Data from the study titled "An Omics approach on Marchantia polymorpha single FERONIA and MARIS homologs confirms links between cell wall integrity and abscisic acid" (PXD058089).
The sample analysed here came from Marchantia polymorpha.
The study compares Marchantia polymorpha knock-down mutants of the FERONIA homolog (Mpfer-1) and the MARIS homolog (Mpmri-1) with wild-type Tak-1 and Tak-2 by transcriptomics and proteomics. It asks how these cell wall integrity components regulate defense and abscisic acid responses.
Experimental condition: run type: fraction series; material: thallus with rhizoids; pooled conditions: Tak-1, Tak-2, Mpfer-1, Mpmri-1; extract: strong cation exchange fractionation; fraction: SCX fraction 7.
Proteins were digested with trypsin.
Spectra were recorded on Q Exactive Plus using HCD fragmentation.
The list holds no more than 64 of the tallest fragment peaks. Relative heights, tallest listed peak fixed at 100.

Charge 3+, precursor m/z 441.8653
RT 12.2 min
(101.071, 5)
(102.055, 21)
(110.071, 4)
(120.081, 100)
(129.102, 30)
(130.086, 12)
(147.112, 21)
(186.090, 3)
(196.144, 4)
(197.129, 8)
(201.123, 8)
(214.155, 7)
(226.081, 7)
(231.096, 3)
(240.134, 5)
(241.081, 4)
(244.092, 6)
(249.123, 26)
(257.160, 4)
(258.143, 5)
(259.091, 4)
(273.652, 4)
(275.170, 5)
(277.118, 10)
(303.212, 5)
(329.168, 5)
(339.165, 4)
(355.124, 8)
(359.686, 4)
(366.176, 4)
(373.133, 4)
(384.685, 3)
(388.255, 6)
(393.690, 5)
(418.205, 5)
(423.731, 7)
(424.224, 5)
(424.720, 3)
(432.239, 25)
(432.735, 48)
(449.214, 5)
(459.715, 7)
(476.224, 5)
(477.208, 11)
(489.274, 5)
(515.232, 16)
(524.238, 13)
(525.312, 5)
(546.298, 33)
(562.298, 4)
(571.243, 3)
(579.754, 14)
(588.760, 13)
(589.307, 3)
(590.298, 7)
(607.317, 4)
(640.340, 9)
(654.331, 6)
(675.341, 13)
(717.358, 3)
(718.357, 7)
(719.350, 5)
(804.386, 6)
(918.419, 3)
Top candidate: FEENEEGGERK [high]
Modifications: none
Molecular formula: C54H82N16O23
Monoisotopic mass: 1322.5739 Da
Residues whose order the peaks leave open: G8-E9
Explained peaks: 102.055 (immonium E); 120.081 (immonium F); 129.102 (y1-18); 130.086 (y1-17); 147.112 (y1); 226.081 (EN-18 internal); 231.096 (EE-28 internal); 241.081 (EE-18 internal); 244.092 (EN internal); 249.123 (a2); 259.091 (EE internal); 273.652 (y5(2+)); 277.118 (b2); 303.212 (y2); 329.168 (y6-18(2+)); 355.124 (EEN-18 internal); 373.133 (EEN internal); 393.690 (y7-18(2+)); 459.715 (y8(2+)); 489.274 (y4); 515.232 (y9-18(2+)); 524.238 (y9(2+)); 546.298 (y5); 579.754 (y10-18(2+)); 588.760 (y10(2+)); 675.341 (y6); 804.386 (y7); 918.419 (y8)